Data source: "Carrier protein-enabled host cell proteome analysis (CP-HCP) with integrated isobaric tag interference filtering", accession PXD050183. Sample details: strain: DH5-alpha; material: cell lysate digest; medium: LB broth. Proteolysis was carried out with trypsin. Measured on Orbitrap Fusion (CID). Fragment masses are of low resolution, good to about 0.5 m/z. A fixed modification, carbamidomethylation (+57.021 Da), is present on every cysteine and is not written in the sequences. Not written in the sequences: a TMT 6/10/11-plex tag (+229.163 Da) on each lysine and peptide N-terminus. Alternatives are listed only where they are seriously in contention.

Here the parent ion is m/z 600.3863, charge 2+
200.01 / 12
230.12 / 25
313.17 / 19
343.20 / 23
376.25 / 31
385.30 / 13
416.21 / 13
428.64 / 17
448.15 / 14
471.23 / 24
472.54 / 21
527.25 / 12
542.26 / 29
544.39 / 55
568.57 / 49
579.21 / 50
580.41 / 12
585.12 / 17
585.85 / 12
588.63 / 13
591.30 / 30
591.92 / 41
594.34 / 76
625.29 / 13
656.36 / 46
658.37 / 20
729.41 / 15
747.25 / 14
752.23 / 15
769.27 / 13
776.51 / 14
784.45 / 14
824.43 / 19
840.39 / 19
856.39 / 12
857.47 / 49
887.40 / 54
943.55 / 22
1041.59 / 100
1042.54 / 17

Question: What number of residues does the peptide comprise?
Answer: The peptide is 7 residues long.

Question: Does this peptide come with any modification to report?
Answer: No, there is none to report.

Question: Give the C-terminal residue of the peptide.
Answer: The residue is lysine (K).

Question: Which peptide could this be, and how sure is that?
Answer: LQANPAK (confidence 98%)

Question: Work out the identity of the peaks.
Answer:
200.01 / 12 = unassigned
230.12 / 25 = unassigned
313.17 / 19 = unassigned
343.20 / 23 = b1
376.25 / 31 = y1
385.30 / 13 = unassigned
416.21 / 13 = unassigned
428.64 / 17 = unassigned
448.15 / 14 = unassigned
471.23 / 24 = b2
472.54 / 21 = unassigned
527.25 / 12 = y3-NH3
542.26 / 29 = b3
544.39 / 55 = y3
568.57 / 49 = unassigned
579.21 / 50 = unassigned
580.41 / 12 = unassigned
585.12 / 17 = unassigned
585.85 / 12 = unassigned
588.63 / 13 = unassigned
591.30 / 30 = parent-H2O++
591.92 / 41 = unassigned
594.34 / 76 = unassigned
625.29 / 13 = unassigned
656.36 / 46 = b4
658.37 / 20 = y4
729.41 / 15 = y5
747.25 / 14 = unassigned
752.23 / 15 = unassigned
769.27 / 13 = unassigned
776.51 / 14 = unassigned
784.45 / 14 = unassigned
824.43 / 19 = b6
840.39 / 19 = unassigned
856.39 / 12 = unassigned
857.47 / 49 = y6
887.40 / 54 = unassigned
943.55 / 22 = unassigned
1041.59 / 100 = unassigned
1042.54 / 17 = unassigned